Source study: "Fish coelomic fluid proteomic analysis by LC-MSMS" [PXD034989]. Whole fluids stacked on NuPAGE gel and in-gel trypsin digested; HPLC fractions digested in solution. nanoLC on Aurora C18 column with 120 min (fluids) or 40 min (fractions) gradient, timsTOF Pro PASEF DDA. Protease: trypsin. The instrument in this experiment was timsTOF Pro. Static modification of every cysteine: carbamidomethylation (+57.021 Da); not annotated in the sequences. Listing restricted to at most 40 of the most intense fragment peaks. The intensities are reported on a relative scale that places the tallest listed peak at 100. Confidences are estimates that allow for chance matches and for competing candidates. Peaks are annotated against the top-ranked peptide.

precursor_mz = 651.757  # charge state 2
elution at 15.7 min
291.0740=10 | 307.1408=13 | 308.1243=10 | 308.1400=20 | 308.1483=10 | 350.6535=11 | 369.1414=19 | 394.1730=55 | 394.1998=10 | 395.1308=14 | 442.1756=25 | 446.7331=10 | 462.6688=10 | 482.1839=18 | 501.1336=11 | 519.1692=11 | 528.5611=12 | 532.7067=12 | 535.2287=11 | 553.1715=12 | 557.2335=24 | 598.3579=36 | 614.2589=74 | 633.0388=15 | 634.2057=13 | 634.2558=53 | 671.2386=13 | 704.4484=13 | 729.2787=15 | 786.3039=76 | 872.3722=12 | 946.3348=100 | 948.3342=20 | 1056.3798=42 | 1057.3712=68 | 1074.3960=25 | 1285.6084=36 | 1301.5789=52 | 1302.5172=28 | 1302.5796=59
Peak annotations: 946.3348 (y8+); 786.3039 (y7+); 614.2589 (y5+); 1057.3712 (y9-NH3+); 394.1730 (y3+); 1056.3798 (y9-H2O+); 1074.3960 (y9+); 557.2335 (y4+); 729.2787 (y6+); 307.1408 (y2+); 671.2386 (b6-H2O+); 308.1243 (int(GYS))
Best candidate: DIQCGDGYSCK 0.99
PTMs: only the fixed ones
Chemical formula: C51H79N15O21S2
Intensity explained: 48%
Cleavages seen: 8 of 10
From protein: Granulins-like isoform X1 (LOC113042704, A0A6P6JAU8)
Residues: 558-568
Measured neutral mass: 1301.499 Da